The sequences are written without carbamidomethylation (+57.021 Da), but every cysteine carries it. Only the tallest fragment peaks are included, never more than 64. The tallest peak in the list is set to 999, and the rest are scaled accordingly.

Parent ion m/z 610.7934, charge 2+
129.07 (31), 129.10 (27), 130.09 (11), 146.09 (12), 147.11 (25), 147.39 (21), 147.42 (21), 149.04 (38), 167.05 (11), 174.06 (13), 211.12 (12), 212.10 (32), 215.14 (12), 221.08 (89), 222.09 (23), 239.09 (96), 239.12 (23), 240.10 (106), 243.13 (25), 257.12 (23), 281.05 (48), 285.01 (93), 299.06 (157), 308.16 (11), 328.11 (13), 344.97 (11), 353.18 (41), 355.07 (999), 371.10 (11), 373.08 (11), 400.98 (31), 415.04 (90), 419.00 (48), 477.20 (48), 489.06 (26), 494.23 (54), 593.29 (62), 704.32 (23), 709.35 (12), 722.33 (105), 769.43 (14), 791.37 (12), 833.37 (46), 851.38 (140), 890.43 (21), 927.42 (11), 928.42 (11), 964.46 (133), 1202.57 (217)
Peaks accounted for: 147.11 y1 +K, 494.23 y3 +W(diox)E, 593.29 y4 +V, 722.33 y5 +E, 851.38 y6 +E, 964.46 y7 +L, 257.12 b2 +QQ, 129.10 y1-18, 130.09 y1-17, 477.20 y3-17, 704.32 y5-18, 833.37 y6-18, 239.12 b2-18, 240.10 b2-17, 353.18 b3-17, 709.35 b6-18, 927.42 b7-18, 928.42 b7-18 M+1
Assignment: QQLEEVW(diox)EK
ID confidence: high, 90%
Calculated mass: 1219.5721 Da
Precursor error: +0.1 ppm
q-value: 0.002
Observed mass: 1219.572 Da

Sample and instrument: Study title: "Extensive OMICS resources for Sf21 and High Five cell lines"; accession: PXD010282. The study covers Spodoptera frugiperda and Trichoplusia ni. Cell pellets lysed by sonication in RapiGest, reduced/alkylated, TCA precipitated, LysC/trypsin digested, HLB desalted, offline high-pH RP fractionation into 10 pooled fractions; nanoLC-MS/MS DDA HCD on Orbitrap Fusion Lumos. Conditions of this sample: strain: High Five; material: cells; extract: tryptic peptides, high pH reversed-phase prefractionated; method: MaxQuant Andromeda peak list, HCD FTMS. Protein cleavage by trypsin. Processing: isotope clusters collapsed and converted to charge 1; other peaks left as measured.